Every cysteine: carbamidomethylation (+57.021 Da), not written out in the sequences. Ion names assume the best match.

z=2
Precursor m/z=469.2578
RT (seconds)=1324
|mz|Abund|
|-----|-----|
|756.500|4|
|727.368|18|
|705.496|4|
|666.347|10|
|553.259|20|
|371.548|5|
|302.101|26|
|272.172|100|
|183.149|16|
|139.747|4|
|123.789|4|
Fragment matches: 183.149 (a2) | 272.172 (y2) | 553.259 (internal PPDKD) | 666.347 (b6) | 727.368 (y6)
Rank 1: LPPDKDPR
Probability: 90%
Also possible: n/a
Chemical formula: C41H68N12O13 | Monoisotopic mass: 936.5029 Da | Precursor mass error: -2.0 ppm | Bond coverage: 2 of 7 | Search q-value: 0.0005 | From protein: Multidrug MFS transporter (BSQ49_00355, A0A3S6QMG1) | Protein positions: 100-107 | Protein's organism: Liquorilactobacillus hordei | Precursor neutral mass: 936.501 Da | Residues whose order the peaks leave open: L1-P2, P3-D6, P7-R8

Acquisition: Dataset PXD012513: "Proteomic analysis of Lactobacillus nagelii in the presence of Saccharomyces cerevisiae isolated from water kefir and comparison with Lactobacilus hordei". Sample conditions: organism: Liquorilactobacillus hordei; strain: TMW 1.1822; material: whole culture cells; treatment: none (single culture); time: 10 hour; medium: water kefir medium. Peptides were generated by digestion with trypsin. Spectra were recorded on Q Exactive HF using HCD fragmentation.